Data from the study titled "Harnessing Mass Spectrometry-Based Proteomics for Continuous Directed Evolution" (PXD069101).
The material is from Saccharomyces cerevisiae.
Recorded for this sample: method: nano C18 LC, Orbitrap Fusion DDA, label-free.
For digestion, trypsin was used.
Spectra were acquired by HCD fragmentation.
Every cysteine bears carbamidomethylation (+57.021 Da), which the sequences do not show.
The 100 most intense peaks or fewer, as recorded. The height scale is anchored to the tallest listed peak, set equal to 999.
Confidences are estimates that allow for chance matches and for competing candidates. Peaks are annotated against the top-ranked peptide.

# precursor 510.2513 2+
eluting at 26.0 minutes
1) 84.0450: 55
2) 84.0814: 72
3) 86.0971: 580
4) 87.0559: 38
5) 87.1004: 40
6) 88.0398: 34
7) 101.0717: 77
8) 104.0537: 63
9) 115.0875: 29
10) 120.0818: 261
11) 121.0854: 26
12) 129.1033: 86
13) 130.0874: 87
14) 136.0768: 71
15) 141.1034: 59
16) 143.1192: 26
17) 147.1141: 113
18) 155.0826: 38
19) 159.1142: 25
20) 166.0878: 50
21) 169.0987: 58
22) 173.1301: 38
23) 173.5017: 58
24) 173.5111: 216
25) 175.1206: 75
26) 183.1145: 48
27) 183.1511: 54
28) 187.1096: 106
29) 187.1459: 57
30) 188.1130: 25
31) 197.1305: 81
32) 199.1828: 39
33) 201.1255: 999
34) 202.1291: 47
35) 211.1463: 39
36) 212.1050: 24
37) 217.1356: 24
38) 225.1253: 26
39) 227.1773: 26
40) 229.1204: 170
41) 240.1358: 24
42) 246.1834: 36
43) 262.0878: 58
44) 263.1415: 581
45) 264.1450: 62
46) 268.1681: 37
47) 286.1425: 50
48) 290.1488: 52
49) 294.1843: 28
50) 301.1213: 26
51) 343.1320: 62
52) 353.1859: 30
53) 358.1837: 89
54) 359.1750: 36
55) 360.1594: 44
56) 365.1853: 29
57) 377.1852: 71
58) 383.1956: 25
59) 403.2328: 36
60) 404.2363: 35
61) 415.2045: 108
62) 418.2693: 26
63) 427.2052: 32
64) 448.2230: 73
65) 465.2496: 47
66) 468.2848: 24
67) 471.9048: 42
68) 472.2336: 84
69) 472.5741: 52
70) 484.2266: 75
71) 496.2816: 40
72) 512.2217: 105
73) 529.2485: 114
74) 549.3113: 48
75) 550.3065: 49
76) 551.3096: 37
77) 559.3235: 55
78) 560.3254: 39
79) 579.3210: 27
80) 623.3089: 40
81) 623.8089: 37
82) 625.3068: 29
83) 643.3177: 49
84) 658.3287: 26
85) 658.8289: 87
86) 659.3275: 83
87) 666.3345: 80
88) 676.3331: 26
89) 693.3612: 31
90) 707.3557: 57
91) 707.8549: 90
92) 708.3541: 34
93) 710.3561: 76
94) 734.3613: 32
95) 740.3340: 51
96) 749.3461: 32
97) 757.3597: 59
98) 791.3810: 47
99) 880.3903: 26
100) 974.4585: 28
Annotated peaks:
86.10,Imm-L/I
87.06,Imm-N
87.10,Imm-L/I iso1
88.04,a1
104.05,Imm-M
120.08,Imm-F
121.09,Imm-F iso1
155.08,int GP
166.09,y1
183.15,int PL-CO
201.13,a2
202.13,a2 iso1
211.15,int PL
212.11,int NP
229.12,b2
262.09,int M(+15.99)N
263.14,y2
264.15,y2 iso1
268.17,int LGP
286.14,b3
358.18,int PLM(+15.99)
359.18,y3-H2O
360.16,y3-NH3
365.19,b4-H2O
377.19,y3
383.20,b4
415.20,int GPLM(+15.99)
468.28,a5
496.28,b5
579.32,b6-CH4SO
625.31,b6-H2O
643.32,b6
693.36,b7-CH4SO
734.36,y6
740.33,b7-NH3
757.36,b7
791.38,y7
Peptide: DLGPLM(+15.99)NPF
Confidence: 99%
Chemical formula: C46H70N10O14S
Cleavages seen: 7 of 8
From protein: Homocysteine/cysteine synthase (MET17, P06106)
Location: 272-280
Precursor neutral mass: 1018.488 Da
Specificity: one end was not made by the enzyme